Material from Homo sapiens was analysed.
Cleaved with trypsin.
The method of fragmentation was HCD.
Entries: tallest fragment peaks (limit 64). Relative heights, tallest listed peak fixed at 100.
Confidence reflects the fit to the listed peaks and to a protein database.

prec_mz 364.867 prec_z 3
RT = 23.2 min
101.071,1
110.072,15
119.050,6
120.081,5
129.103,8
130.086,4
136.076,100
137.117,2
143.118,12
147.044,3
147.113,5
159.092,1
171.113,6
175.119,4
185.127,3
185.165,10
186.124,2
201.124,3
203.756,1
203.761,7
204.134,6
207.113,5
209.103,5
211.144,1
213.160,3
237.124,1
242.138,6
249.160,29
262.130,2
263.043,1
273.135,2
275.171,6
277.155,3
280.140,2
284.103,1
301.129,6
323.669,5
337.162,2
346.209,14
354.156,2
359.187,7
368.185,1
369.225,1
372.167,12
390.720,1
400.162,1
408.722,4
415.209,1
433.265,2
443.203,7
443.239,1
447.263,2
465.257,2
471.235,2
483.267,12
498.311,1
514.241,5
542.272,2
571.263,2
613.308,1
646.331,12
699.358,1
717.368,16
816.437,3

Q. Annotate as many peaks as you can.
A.
mz,ion
147.113,y1+ +K
204.134,y2+ +G
275.171,y3+ +A
346.209,y4+ +A
483.267,y5+ +H
242.138,y5++
646.331,y6+ +Y
323.669,y6++
717.368,y7+ +A
359.187,y7++
816.437,y8+ +V
408.722,y8++
277.155,b2+ +YI
447.263,b4+ +VA
129.103,y1-H2O+
130.086,y1-NH3+
186.124,y2-H2O+
249.160,a2+
143.118,int. VA-CO
171.113,int. VA
185.165,int. IV-CO
209.103,int. HA
213.160,int. IV
273.135,int. YH-CO
280.140,int. HAA
301.129,int. YH
337.162,int. HAAG
372.167,int. AYH
443.203,int. AYHA
471.235,int. VAYH
110.072,immonium H
136.076,immonium Y

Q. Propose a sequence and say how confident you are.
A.
* YIVAYHAAGK | 99%

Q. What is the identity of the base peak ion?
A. Ion: immonium Y. m/z: 136.076. Corresponds to the immonium ion of tyrosine.

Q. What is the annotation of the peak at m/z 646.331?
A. Peak m/z 646.331 -> y6+: the last 6 residues (YHAAGK), charge 1+.